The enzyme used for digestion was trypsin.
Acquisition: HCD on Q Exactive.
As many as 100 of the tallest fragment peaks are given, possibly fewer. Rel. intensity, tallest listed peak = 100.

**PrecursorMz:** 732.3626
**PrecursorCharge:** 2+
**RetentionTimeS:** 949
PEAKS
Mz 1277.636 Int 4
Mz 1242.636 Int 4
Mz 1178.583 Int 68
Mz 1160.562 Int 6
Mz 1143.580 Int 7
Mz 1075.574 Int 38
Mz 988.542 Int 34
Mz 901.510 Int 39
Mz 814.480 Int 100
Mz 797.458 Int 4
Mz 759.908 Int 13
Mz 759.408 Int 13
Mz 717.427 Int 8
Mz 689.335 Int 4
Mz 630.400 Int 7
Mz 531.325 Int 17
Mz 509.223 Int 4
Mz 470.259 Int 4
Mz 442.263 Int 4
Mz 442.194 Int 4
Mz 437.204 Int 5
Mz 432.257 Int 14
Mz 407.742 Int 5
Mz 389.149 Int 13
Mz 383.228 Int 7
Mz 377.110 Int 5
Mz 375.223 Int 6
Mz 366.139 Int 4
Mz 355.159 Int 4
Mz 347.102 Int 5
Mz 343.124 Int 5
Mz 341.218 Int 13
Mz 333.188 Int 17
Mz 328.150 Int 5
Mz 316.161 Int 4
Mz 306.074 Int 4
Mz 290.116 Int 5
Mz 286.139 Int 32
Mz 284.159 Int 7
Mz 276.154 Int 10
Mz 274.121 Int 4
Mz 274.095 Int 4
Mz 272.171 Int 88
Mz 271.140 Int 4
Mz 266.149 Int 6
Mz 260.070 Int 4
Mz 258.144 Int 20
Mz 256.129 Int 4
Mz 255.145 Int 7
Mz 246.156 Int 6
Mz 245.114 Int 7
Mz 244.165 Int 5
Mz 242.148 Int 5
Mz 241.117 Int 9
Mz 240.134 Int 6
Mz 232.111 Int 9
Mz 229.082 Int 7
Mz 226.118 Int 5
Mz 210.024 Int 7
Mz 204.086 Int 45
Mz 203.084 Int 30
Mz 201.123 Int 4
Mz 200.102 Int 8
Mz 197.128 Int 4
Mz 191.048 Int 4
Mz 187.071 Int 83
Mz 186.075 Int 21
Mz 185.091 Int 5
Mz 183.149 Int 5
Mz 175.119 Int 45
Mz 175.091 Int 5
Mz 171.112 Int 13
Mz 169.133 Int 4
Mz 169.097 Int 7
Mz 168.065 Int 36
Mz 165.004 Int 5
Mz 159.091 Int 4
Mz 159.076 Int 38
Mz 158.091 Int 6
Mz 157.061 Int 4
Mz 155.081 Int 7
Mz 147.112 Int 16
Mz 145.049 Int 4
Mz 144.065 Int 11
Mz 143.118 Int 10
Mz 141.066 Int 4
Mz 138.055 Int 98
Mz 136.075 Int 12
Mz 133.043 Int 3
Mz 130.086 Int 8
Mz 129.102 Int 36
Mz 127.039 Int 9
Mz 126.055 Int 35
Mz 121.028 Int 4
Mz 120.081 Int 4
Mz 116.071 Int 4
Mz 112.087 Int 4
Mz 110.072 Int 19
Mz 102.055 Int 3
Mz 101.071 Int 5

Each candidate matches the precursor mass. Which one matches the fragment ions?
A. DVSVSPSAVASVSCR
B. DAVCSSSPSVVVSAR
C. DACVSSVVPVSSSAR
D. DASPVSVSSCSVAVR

B

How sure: confident, 99%
Labelled peaks:
| m/z | ion |
|---|---|
| 814.48 | y8 |
| 187.07 | b2 |
| 1178.58 | y12 |
| 175.12 | y1 |
| 901.51 | y9 |
| 159.08 | a2 |
| 1075.57 | y11 |
| 988.54 | y10 |
| 286.14 | b3 |
| 203.08 | internal-VC |
| 258.14 | a3 |
| 531.33 | y5 |
| 333.19 | y3 |
| 432.26 | y4 |
| 389.15 | b4 |
| 171.11 | internal-AV |
| 143.12 | internal-AV-CO |
| 717.43 | y7 |
| 383.23 | internal-PSVV |
| 284.16 | internal-PSV |
| 266.15 | internal-PSV-H2O |
| 158.09 | y1-NH3 |
| 1160.56 | y12-H2O |
| 246.16 | y2 |
| 185.09 | internal-SP |
| 175.09 | internal-VC-CO |
| 290.12 | internal-VCS |
| 407.74 | y8 2+ |
| 274.12 | internal-AVC |
| 797.46 | y8-NH3 |
| 112.09 | imm. R-NH3 |
| 316.16 | y3-NH3 |
| 191.05 | internal-CS |